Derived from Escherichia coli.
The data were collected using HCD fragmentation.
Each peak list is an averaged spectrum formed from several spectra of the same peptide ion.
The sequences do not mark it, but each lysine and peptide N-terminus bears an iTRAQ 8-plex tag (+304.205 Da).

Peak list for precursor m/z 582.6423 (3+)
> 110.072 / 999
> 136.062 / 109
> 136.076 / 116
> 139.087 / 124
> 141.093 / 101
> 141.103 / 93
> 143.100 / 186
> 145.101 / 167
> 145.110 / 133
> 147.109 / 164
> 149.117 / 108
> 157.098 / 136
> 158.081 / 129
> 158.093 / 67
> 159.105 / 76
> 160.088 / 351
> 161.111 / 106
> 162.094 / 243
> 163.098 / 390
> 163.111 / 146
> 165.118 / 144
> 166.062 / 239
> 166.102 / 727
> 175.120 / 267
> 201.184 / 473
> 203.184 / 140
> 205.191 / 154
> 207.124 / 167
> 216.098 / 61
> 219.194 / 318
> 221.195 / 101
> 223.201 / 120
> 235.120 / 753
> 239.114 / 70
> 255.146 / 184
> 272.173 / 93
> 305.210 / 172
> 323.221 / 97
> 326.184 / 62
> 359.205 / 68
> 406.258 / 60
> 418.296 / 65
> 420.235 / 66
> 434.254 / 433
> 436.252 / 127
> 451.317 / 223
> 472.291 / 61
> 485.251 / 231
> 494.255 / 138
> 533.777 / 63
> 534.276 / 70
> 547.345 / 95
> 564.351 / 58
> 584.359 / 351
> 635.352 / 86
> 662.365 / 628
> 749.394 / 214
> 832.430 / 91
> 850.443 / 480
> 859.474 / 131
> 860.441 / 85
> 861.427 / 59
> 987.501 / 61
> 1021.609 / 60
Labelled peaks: 175.120 y1 +R; 272.173 y2 +P; 359.205 y3 +S; 472.291 y4 +L; 635.352 y5 +Y; 749.394 y6 +N; 850.443 y7 +T; 987.501 y8 +H; 494.255 y8 2+; 434.254 b1 +E; 547.345 b2 +I; 662.365 b3 +D; 158.093 y1-NH3; 255.146 y2-NH3; 832.430 y7-H2O; 485.251 y8-H2O 2+; 533.777 y9-H2O 2+; 534.276 y9-NH3 2+; 406.258 a1; 110.072 imm H; 136.076 imm Y; 305.210 tag ion
Best hit: EIDPHTNYLSPR - high
Mods: only the fixed ones
Chemical formula: C70[13C]7H120N21[15N]O24
Theoretical neutral mass: 1744.9051 Da
Protein match: Tail-specific protease (prc, P23865)
Protein's organism: Escherichia coli